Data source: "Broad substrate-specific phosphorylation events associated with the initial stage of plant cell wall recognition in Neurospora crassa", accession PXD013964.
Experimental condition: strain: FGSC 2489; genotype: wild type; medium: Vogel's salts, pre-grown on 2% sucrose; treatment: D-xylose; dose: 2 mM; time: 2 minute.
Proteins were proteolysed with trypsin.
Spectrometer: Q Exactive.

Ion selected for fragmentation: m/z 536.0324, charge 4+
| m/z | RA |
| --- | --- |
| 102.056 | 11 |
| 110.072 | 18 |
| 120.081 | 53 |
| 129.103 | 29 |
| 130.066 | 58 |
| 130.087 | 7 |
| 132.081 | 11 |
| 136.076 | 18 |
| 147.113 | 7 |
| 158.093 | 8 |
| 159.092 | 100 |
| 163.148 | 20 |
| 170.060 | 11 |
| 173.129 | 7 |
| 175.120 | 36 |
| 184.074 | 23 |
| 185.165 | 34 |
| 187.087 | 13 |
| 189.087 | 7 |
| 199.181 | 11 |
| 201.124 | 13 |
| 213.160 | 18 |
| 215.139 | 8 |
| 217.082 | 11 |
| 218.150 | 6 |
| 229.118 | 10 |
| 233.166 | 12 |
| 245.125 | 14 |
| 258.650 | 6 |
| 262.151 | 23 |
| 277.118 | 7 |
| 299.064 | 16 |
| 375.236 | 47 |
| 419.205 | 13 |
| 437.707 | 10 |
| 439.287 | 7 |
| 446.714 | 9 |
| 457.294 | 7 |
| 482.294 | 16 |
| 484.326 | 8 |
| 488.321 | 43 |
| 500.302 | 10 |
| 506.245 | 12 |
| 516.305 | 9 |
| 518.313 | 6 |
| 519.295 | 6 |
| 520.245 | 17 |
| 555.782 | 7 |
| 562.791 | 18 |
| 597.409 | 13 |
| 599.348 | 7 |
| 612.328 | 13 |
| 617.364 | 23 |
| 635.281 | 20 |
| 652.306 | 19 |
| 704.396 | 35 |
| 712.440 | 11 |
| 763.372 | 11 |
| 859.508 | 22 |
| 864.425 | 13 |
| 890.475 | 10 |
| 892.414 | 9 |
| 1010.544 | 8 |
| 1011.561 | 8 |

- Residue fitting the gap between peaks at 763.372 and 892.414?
  Observed 129.042, residue mass 129.043, matched to glutamate (E).

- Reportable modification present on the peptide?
  No reportable modification.

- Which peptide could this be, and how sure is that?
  {"RFDSEKEFIVWSEIISR": "very strong, 99%"}

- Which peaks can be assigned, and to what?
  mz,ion
175.120,y1
262.151,y2
375.236,y3
488.321,y4
617.364,y5
704.396,y6
890.475,y7
419.205,b3
635.281,b5
763.372,b6
892.414,b7
446.714,b7(2+)
520.245,b8(2+)
158.093,y1-NH3
245.125,y2-NH3
599.348,y5-H2O
437.707,b7-H2O(2+)
864.425,a7
173.129,int. IS-CO
185.165,int. IV-CO
189.087,int. SE-CO
201.124,int. IS
213.160,int. IV
217.082,int. SE
277.118,int. EF
102.056,Imm-E
120.081,Imm-F
159.092,Imm-W

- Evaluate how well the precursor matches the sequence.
  Theoretical m/z 536.0311; mass error +2.4 ppm.

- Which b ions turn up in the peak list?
  b3, b5, b6, b7 and b8.